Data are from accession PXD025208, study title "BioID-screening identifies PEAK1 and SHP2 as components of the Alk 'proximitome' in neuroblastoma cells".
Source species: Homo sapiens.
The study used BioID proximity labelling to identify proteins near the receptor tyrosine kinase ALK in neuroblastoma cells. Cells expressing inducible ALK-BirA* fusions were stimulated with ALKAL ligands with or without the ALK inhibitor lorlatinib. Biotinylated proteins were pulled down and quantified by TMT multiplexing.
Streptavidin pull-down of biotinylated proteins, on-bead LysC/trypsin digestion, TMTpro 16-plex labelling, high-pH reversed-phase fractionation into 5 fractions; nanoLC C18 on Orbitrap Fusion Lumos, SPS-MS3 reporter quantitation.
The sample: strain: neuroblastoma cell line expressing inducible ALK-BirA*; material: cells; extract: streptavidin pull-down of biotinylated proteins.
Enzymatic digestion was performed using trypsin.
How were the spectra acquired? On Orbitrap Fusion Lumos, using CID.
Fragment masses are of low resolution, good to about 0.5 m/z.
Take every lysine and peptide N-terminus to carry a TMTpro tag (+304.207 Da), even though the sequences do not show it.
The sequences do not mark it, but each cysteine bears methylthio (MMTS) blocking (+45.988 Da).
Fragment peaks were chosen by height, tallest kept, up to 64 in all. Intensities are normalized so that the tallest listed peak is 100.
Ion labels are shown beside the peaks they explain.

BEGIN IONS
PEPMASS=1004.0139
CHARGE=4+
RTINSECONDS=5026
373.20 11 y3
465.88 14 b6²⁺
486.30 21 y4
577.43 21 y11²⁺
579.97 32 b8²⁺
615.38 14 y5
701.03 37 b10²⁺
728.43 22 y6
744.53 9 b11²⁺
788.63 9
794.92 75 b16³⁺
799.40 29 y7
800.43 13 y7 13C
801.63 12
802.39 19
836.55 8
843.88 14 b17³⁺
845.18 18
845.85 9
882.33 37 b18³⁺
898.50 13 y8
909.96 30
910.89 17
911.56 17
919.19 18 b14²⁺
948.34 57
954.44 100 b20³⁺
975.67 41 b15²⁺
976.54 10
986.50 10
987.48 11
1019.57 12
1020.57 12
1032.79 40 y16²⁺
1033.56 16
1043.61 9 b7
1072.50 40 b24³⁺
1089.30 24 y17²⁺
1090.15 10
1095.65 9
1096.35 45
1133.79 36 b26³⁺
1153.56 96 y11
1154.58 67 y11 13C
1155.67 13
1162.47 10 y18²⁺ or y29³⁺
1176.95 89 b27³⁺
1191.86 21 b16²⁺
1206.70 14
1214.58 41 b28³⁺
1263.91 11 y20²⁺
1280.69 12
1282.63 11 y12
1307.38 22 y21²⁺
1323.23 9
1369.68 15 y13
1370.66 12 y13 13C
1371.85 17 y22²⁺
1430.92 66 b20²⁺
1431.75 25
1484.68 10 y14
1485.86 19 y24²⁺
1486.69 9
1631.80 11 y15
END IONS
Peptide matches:
1. SHDDGNIDLESDSFLKFDSEPSAVALELPTR (prob. 0.99)
PTMs: only the fixed ones | Formula: C163[13C]14H276N40[15N]4O61 | Calculated mass: 4012.0199 Da | Precursor error: +1.7 ppm | Cleavages seen: 19 of 30 | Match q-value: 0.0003 | Source protein: Protein SON (SON, P18583) | Taxon: Homo sapiens | Observed mass: 4012.026 Da